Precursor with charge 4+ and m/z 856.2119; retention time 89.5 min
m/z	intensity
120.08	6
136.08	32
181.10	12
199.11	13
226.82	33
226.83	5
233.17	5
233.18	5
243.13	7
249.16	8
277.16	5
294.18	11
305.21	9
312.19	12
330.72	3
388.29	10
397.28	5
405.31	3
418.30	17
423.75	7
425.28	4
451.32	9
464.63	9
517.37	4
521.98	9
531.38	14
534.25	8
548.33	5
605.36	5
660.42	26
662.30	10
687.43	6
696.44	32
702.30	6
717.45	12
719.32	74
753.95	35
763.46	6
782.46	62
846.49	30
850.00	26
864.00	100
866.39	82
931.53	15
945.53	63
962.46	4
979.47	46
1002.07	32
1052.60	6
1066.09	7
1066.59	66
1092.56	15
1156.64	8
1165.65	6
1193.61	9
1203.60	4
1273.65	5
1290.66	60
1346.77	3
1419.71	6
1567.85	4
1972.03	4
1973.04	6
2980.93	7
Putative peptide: [TMTpro]-LLEGELK[TMTpro]DGYYLEPTILFGQNNMR - confident
Modifications: a TMTpro tag on the N-terminus and a TMTpro tag on K7
Formula: C143[13C]14H247N33[15N]4O45S
Calculated mass: 3420.8249 Da
Mass error: -1.9 ppm
Matched intensity: 83%
Cleavages seen: 19 of 23
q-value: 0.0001
Order not fixed by the main ion series: L6-K7, N21-R24
Ion assignments: 864.00 (b10^2), 866.39 (y7), 719.32 (y6), 1066.59 (b13^2), 945.53 (b11^2), 782.46 (b9^2), 1290.66 (y11), 979.47 (y8), 753.95 (b8^2), 696.44 (b7^2), 136.08 (immonium Y), 1002.07 (b12^2), 846.49 (b5), 660.42 (b3), 418.30 (b1), 1092.56 (y9), 531.38 (b2), 199.11 (PT internal), 312.19 (PTI internal), 181.10 (PT-H2O internal), 717.45 (b4), 294.18 (PTI-H2O internal), 662.30 (y5), 1193.61 (y10), 305.21 (whole tag), 249.16 (YL-CO internal), 1156.64 (b15-H2O^2), 534.25 (y4), 243.13 (LE internal), 1165.65 (b15^2), 120.08 (immonium F), 687.43 (b7-H2O^2), 1419.71 (y12), 702.30 (y6-NH3), 277.16 (YL internal), 605.36 (K[TMTpro]DG internal), 548.33 (K[TMTpro]D internal), 962.46 (y8-NH3), 425.28 (PTIL internal)

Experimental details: Digestion enzyme: trypsin. The mass spectrometer was Orbitrap Fusion Lumos.